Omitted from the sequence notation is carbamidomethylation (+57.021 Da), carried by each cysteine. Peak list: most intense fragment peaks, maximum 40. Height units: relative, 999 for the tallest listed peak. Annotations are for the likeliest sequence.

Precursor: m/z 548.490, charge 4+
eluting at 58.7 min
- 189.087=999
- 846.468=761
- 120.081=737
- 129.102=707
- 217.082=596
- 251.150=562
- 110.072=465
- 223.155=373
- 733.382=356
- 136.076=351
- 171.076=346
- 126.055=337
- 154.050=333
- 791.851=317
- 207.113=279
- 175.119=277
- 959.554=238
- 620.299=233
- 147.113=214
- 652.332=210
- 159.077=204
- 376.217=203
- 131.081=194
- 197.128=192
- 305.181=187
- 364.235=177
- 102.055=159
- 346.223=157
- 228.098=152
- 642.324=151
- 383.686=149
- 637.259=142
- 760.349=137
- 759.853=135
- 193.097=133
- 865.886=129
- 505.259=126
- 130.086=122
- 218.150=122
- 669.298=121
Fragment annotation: 147.113: y1, 218.150: y2, 305.181: y3, 376.217: y4, 505.259: y5, 652.332: y6, 669.298: y11 2+, 791.851: y14 2+, 217.082: b2, 129.102: y1-H2O, 130.086: y1-NH3, 759.853: y14-CH4SO 2+, 189.087: a2, 131.081: int. AS-CO, 159.077: int. AS, 102.055: imm. E, 110.072: imm. H, 120.081: imm. F, 136.076: imm. Y, 760.349: y14-CH4SO 2+ isotope
Candidates, best first:
* SEASSFSASHHM(ox)TYFEASAK: good
Formula: C94H135N25O34S
Theoretical neutral mass: 2189.9324 Da
Explained intensity: 54%
Backbone bonds with an ion: 9 of 19
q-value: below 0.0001
Taxon: Mus musculus
Order not fixed by the main ion series: S1-E2, A3-F6, S7-S9, H10-Y14

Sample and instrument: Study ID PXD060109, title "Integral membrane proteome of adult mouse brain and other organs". The sample is from Mus musculus. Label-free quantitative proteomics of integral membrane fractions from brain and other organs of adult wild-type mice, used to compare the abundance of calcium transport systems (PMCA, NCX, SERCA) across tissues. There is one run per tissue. The digesting enzyme was trypsin.